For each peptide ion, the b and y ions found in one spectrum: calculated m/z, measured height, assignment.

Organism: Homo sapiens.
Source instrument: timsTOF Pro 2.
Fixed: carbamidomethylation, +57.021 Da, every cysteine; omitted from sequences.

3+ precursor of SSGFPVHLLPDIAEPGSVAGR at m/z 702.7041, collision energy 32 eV
- (303.178,33) y3
- (322.180,51) y7++
- (386.701,76) y8++
- (469.758,9) b9++
- (489.278,68) y5
- (546.299,6) y6
- (575.798,36) b11++
- (584.801,40) y12++
- (632.340,65) b12++
- (643.352,62) y7
- (667.859,52) b13++
- (712.341,22) b7
- (732.380,100) b14++
- (772.395,70) y8
- (825.425,53) b8
- (843.432,22) y9
- (864.476,33) y17++
- (938.509,70) b9
- (1150.589,34) b11
- (1168.596,23) y12
- (1263.673,36) b12
- (1334.710,43) b13

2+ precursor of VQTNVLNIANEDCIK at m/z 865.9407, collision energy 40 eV
- (228.134,74) b2
- (329.182,62) b3
- (420.228,38) y3
- (443.225,74) b4
- (542.293,100) b5
- (655.377,38) b6
- (664.297,64) y5
- (769.420,39) b7
- (778.340,55) y6
- (849.377,90) y7
- (882.504,46) b8
- (962.461,25) y8
- (1076.504,51) y9
- (1189.588,58) y10
- (1288.657,17) y11
- (1402.699,26) y12
- (1503.747,26) y13

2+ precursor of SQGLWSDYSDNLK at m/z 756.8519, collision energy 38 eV
- (260.197,34) y2
- (273.119,100) b3
- (374.240,51) y3
- (386.203,50) b4
- (489.267,94) y4
- (572.283,63) b5
- (576.299,40) y5
- (659.315,70) b6
- (739.362,54) y6
- (854.389,20) y7
- (937.405,25) b8
- (941.421,58) y8
- (1024.437,22) b9
- (1127.500,41) y9
- (1240.584,57) y10
- (1297.606,29) y11

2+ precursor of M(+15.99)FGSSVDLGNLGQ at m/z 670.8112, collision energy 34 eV
- (317.182,100) y3
- (431.225,20) y4
- (439.165,43) b4
- (488.246,58) y5
- (601.330,58) y6
- (740.292,9) b7
- (815.426,46) y8
- (853.376,36) b8
- (910.398,54) b9
- (1024.440,36) b10
- (1137.525,37) b11

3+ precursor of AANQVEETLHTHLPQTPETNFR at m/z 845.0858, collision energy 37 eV
- (385.183,37) b4
- (484.251,48) b5
- (545.270,59) y9++
- (613.294,34) b6
- (666.321,17) y5
- (670.341,41) y11++
- (720.865,37) y12++
- (722.863,42) b13++
- (742.337,33) b7
- (763.373,100) y6
- (789.395,15) y13++
- (864.421,27) y7
- (885.942,21) b16++
- (896.460,23) y15++
- (992.480,20) y8
- (1025.503,27) y17++
- (1075.037,56) y18++
- (1089.532,48) y9
- (1194.575,34) b11
- (1331.634,10) b12
- (1444.718,24) b13

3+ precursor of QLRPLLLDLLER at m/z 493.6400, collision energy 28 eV
- (304.162,48) y2
- (361.240,82) b6++
- (398.251,61) b3
- (417.246,43) y3
- (495.304,41) b4
- (530.330,100) y4
- (608.388,93) b5
- (619.385,60) y10++
- (645.357,52) y5
- (721.472,38) b6
- (758.441,62) y6
- (871.525,20) y7
- (949.583,22) b8
- (984.609,42) y8

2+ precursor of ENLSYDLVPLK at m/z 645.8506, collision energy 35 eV
- (244.093,57) b2
- (260.197,61) y2
- (357.177,49) b3
- (357.250,91) y3
- (444.209,86) b4
- (456.318,62) y4
- (569.402,67) y5
- (684.429,90) y6
- (722.299,42) b6
- (847.492,100) y7
- (934.452,46) b8
- (934.524,92) y8
- (1047.609,62) y9

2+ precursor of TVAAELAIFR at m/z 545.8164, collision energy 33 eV
- (272.160,52) b3
- (322.187,40) y2
- (343.198,33) b4
- (435.271,42) y3
- (506.309,76) y4
- (585.324,10) b6
- (619.393,30) y5
- (748.435,63) y6
- (819.472,30) y7
- (890.509,100) y8
- (989.578,25) y9

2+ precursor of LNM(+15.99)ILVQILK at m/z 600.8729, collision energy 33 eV
- (228.134,67) b2
- (260.197,100) y2
- (375.170,55) b3
- (488.254,51) b4
- (501.340,65) y4
- (600.408,25) y5
- (601.338,69) b5
- (700.406,5) b6
- (713.492,41) y6
- (826.576,46) y7
- (828.465,48) b7
- (941.549,24) b8
- (973.611,17) y8
- (1087.654,34) y9

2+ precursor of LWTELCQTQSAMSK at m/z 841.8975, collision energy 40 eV
- (234.145,47) y2
- (300.171,42) b2
- (365.185,52) y3
- (401.218,54) b3
- (436.222,41) y4
- (523.254,100) y5
- (530.261,31) b4
- (643.345,56) b5
- (651.313,55) y6
- (752.361,29) y7
- (803.376,26) b6
- (880.419,70) y8
- (1040.450,29) y9
- (1153.534,45) y10
- (1282.577,53) y11
- (1383.624,24) y12

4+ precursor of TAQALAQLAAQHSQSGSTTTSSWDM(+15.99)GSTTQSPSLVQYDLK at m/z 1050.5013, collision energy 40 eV
- (260.197,67) y2
- (301.151,22) b3
- (372.188,54) b4
- (375.224,17) y3
- (485.272,23) b5
- (531.795,45) y9++
- (538.287,100) y4
- (556.309,46) b6
- (575.311,63) y10++
- (639.340,59) y11++
- (666.346,59) y5
- (684.367,37) b7
- (689.864,44) y12++
- (765.414,32) y6
- (782.397,40) b16++
- (797.452,36) b8
- (825.913,32) b17++
- (868.489,23) b9
- (878.498,30) y7
- (965.530,24) y8
- (1062.583,34) y9
- (1067.584,37) b11
- (1149.615,55) y10
- (1277.674,24) y11
- (1378.721,17) y12
- (1525.691,25) b30++

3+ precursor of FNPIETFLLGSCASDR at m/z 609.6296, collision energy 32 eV
- (377.178,100) y3
- (608.246,80) y5
- (695.278,94) y6
- (752.299,91) y7
- (865.383,78) y8
- (962.498,70) b8